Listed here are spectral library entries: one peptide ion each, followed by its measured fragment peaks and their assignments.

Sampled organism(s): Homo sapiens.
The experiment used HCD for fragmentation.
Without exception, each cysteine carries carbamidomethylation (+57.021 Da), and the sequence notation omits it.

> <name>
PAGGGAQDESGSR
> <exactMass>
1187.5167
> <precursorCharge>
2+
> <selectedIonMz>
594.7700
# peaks
129.1033 : 7;
141.0919 : 2;
141.1029 : 53 [a2];
141.1134 : 2;
158.1013 : 2;
169.0979 : 30 [b2];
169.1100 : 2;
173.1299 : 2;
175.1195 : 11 [y1];
198.0882 : 2;
201.1073 : 2;
203.1223 : 11;
215.1156 : 2;
226.1195 : 25 [b3];
226.1376 : 1;
231.1169 : 2;
243.1108 : 3 [int(AGGG)];
243.1454 : 2;
269.1272 : 5;
281.1624 : 3;
283.1421 : 2 [b4];
284.0114 : 2;
285.0106 : 3;
300.0626 : 1;
312.1682 : 2 [a5];
314.1498 : 2 [int(GGAQ)];
319.1750 : 6 [y3];
329.1646 : 2;
340.1626 : 3 [b5];
355.0722 : 6;
356.0731 : 6;
357.1588 : 2;
383.2076 : 5 [a6];
406.2064 : 23 [y4];
411.2014 : 6 [b6];
474.2723 : 2;
479.7434 : 9;
517.2379 : 3 [y5-H2O];
521.2471 : 1 [b7-H2O];
522.7491 : 2;
535.2501 : 29 [y5];
539.2602 : 2 [b7];
545.3058 : 3;
558.2742 : 2;
585.7586 : 2 [precursor-H2O^2];
602.3286 : 18;
650.2773 : 21 [y6];
719.9891 : 1;
733.3698 : 5;
760.3250 : 6 [y7-H2O];
761.3123 : 8 [y7-NH3];
778.3373 : 15 [y7];
790.3907 : 40;
849.3751 : 11 [y8];
861.4250 : 17;
890.4446 : 1;
906.3954 : 15 [y9];
958.4816 : 15;
963.4168 : 18 [y10];
1003.4188 : 3 [y11-NH3];
1020.4385 : 100 [y11];
1073.4766 : 2;
1074.4576 : 2 [y12-NH3];
1091.4739 : 55 [y12]
Certainty: near certain